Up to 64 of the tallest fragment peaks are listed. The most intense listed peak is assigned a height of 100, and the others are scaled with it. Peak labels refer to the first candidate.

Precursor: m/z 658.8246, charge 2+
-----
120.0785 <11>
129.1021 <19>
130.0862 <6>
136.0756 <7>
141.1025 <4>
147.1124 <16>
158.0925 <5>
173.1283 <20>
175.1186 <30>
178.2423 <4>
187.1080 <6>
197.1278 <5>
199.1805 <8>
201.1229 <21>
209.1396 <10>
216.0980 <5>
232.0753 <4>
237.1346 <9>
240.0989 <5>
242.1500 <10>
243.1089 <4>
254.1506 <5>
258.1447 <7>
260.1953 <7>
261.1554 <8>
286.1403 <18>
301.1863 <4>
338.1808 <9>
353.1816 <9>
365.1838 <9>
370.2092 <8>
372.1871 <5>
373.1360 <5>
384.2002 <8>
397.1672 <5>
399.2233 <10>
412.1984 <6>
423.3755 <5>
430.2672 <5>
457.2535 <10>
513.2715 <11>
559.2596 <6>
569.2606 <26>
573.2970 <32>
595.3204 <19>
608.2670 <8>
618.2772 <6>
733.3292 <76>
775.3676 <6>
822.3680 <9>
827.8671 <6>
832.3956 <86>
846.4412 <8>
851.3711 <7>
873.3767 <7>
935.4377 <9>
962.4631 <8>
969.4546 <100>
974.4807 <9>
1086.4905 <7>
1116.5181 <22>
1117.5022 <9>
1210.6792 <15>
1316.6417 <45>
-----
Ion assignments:
ion	m/z
y8	969.4546
y7	832.3956
y6	733.3292
precursor	1316.6417
y5	573.2970
y1	175.1186
y9	1116.5181
b2	201.1229
a2	173.1283
imm(F)	120.0785
internal HV-CO	209.1396
internal HV	237.1346
internal VFH	384.2002
internal SV	187.1080
b7-H2O²⁺	412.1984
y3-NH3	372.1871
internal HVC[Carbamidomethyl]	397.1672
y1-NH3	158.0925
Suggested sequence: TVFHVC[Carbamidomethyl]PSVDR
Confidence: confident
PTMs: carbamidomethylation on C6; Calculated monoisotopic mass: 1315.6343 Da; Precursor error: +0.3 ppm; Bonds covered: 6 of 10; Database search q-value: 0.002; Stretches of unproven order: T1-V2, P7-D10

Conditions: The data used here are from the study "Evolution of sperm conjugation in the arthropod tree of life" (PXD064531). Experimental condition: organism: Cuerna striata; material: spermatostyles (pooled from several males); extract: SDS-PAGE gel slice, in-gel tryptic digest; fraction: gel slice 3. Peptides were produced with trypsin as the protease. Measured on Orbitrap Fusion Lumos.